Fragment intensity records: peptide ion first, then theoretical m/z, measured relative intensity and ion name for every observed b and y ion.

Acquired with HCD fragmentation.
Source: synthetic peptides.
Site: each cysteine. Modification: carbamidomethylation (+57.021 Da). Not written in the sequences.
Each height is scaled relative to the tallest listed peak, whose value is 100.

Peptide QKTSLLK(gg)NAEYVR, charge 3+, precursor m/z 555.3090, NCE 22
175.119 14 y1
257.161 4 b2
274.187 11 y2
319.169 3 y5 2+
336.208 3 b6 2+
358.208 3 b3
376.190 6 y6 2+
437.251 44 y3
445.241 1 b4
457.277 31 b7 2+
497.259 77 y7 2+
514.298 16 b8 2+
553.801 39 y8 2+
558.325 9 b5
566.293 100 y4
610.343 9 y9 2+
614.338 7 b10 2+
637.330 68 y5
653.859 10 y10 2+
671.409 15 b6
695.870 8 b11 2+
704.383 42 y11 2+
745.404 4 b12 2+
751.373 98 y6
768.431 8 y12 2+
913.547 2 b7
993.511 11 y7

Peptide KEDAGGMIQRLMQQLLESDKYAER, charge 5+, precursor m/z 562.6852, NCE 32
175.119 22 y1
258.145 5 b2
279.630 2 b6 2+
304.162 5 y2
333.682 10 y5 2+
362.850 5 b10 3+
373.172 8 b3
375.199 15 y3
391.196 3 y6 2+
434.712 35 y7 2+
444.209 7 b4
499.233 43 y8 2+
501.230 7 b5
538.262 31 y4
543.772 22 b10 2+
555.775 100 y9 2+
558.252 63 b6
600.314 26 b11 2+
612.317 50 y10 2+
627.328 8 y15 3+
665.834 42 b12 2+
666.357 42 y5
670.014 70 y16 3+
676.346 13 y11 2+
689.292 66 b7
707.709 43 y17 3+
729.863 36 b13 2+
740.376 8 y12 2+
751.389 7 y18 3+
781.384 12 y6
793.893 28 b14 2+
805.896 3 y13 2+
850.435 9 b15 2+
851.425 4 y22 3+
868.416 32 y7
997.458 24 y8
1110.543 9 y9

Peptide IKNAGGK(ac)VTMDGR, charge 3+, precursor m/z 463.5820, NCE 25
232.140 18 y2
239.608 3 y4 2+
242.186 10 b2
290.131 15 y5 2+
339.666 4 y6 2+
347.167 24 y3
356.211 22 b7 2+
405.745 6 b8 2+
427.266 5 b4
456.269 9 b9 2+
478.208 34 y4
541.309 4 b6
574.280 2 y11 2+
579.255 100 y5
638.327 15 y12 2+
678.324 39 y6
711.415 33 b7
810.483 11 b8
911.531 1 b9

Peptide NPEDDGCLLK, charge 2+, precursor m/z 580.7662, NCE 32
147.113 54 y1
212.103 17 b2
260.197 39 y2
341.146 7 b3
373.281 17 y3
456.173 3 b4
523.745 100 y9 2+
533.312 8 y4
590.333 57 y5
628.221 2 b6
705.360 32 y6
788.252 4 b7
820.387 75 y7
949.430 57 y8
1046.482 7 y9

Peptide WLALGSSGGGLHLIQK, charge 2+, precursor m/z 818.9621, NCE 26
147.113 9 y1
300.171 45 b2
371.208 55 b3
388.255 13 y3
633.862 28 y13 2+
669.380 68 y14 2+
922.547 15 y9
999.526 18 b11
1009.579 20 y10
1096.611 14 y11
1153.632 100 y12
1249.669 9 b13
1266.716 30 y13
1337.754 53 y14
1362.753 19 b14

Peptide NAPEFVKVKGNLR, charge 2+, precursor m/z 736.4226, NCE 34
175.119 19 y1
186.087 11 b2
283.140 6 b3
288.203 4 y2
457.301 2 y8 2+
459.267 15 y4
530.835 11 y9 2+
559.251 3 b5
587.362 20 y5
595.356 6 y10 2+
643.883 100 y11 2+
658.320 4 b6
679.401 10 y12 2+
686.431 24 y6
814.526 35 y7
885.483 2 b8
913.594 17 y8
1060.663 13 y9
1189.705 6 y10
1286.758 17 y11

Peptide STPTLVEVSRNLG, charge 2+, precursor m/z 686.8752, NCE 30
189.087 16 b2
189.123 4 y2
286.140 2 b3
387.187 15 b4
437.243 2 y8 2+
459.267 13 y4
500.271 7 b5
546.299 32 y5
592.835 89 y11 2+
599.340 5 b6
643.359 4 y12 2+
645.368 39 y6
728.383 2 b7
774.410 100 y7
873.479 97 y8
986.563 41 y9
1070.584 7 b10
1087.611 22 y10
1184.663 31 y11

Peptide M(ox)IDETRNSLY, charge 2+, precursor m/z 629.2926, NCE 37
182.081 20 y1
261.127 12 b2
295.165 4 y2
376.154 8 b3
438.698 5 b7 2+
441.719 2 y7 2+
482.214 3 b8 2+
652.341 8 y5
753.389 37 y6
762.345 1 b6
876.388 4 b7
882.432 39 y7
963.420 13 b8
997.458 100 y8
1076.504 2 b9
1110.543 13 y9

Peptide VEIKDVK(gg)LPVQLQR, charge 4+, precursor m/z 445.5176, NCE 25
175.119 8 y1
208.634 4 y3 2+
229.118 41 b2
272.664 7 y4 2+
303.178 27 y2
342.202 6 b3
347.210 3 b8 3+
370.724 17 y6 2+
379.561 8 b9 3+
412.583 3 b10 3+
416.262 94 y3
427.266 3 y7 2+
455.270 4 b11 3+
463.769 3 b7 2+
517.651 5 y12 3+
520.311 13 b8 2+
544.320 100 y4
548.335 5 y8 2+
560.665 3 y13 3+
568.837 14 b9 2+
585.324 6 b5
618.372 23 b10 2+
643.389 8 y5
655.383 2 y10 2+
682.401 4 b11 2+
684.393 8 b6
740.441 22 y6
853.525 3 y7
926.531 4 b7
1039.615 10 b8

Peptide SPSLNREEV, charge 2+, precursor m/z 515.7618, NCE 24
118.086 12 y1
185.092 43 b2
247.129 5 y2
272.124 15 b3
376.171 2 y3
380.203 1 y6 2+
385.208 9 b4
392.701 5 b7 2+
423.719 19 y7 2+
457.222 90 b8 2+
472.246 100 y8 2+
499.251 4 b5
532.273 9 y4
646.315 60 y5
655.352 5 b6
759.400 28 y6
784.395 13 b7
846.432 92 y7
913.437 18 b8
943.484 4 y8

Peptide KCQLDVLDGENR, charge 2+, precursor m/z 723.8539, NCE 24
475.226 100 y4
645.302 33 b5
659.806 100 y11 2+
703.337 33 y6
802.405 67 y7
917.432 67 y8
972.482 67 b8
1030.516 67 y9
1158.546 67 b10
1318.606 67 y11

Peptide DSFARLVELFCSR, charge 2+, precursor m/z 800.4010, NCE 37
175.119 22 y1
203.066 6 b2
262.151 7 y2
350.135 10 b3
421.172 5 b4
422.182 7 y3
459.738 3 b8 2+
569.250 9 y4
577.273 9 b5
590.319 5 y9 2+
625.837 3 y10 2+
682.334 24 y5
690.357 4 b6
699.372 6 y11 2+
742.888 100 y12 2+
789.425 7 b7
811.377 26 y6
910.445 25 y7
918.468 25 b8
1023.529 27 y8
1031.552 14 b9
1178.620 9 b10
1179.630 3 y9
1338.651 2 b11

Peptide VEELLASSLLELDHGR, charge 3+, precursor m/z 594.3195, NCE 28
229.118 69 b2
358.161 33 b3
369.199 20 y3
484.226 15 y4
520.280 17 y9 2+
563.796 37 y10 2+
597.310 14 y5
599.315 93 y11 2+
655.857 80 y12 2+
712.399 46 y13 2+
726.353 35 y6
776.920 100 y14 2+
839.437 39 y7
841.441 32 y15 2+
952.521 14 y8
1039.553 14 y9
1126.585 26 y10
1197.622 23 y11

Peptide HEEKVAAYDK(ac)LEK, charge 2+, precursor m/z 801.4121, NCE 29
147.113 13 y1
267.109 100 b2
276.155 18 y2
389.239 14 y3
396.151 24 b3
524.246 24 b4
559.345 34 y4
603.840 5 y10 2+
607.296 6 b10 2+
623.315 21 b5
663.838 18 b11 2+
668.361 4 y11 2+
674.372 14 y5
694.352 20 b6
728.359 17 b12 2+
732.883 13 y12 2+
765.389 13 b7
837.435 22 y6
908.472 38 y7
979.509 78 y8
1043.479 18 b9
1078.578 50 y9
1206.673 34 y10
1326.669 15 b11
1335.715 70 y11
1455.711 14 b12
1464.758 13 y12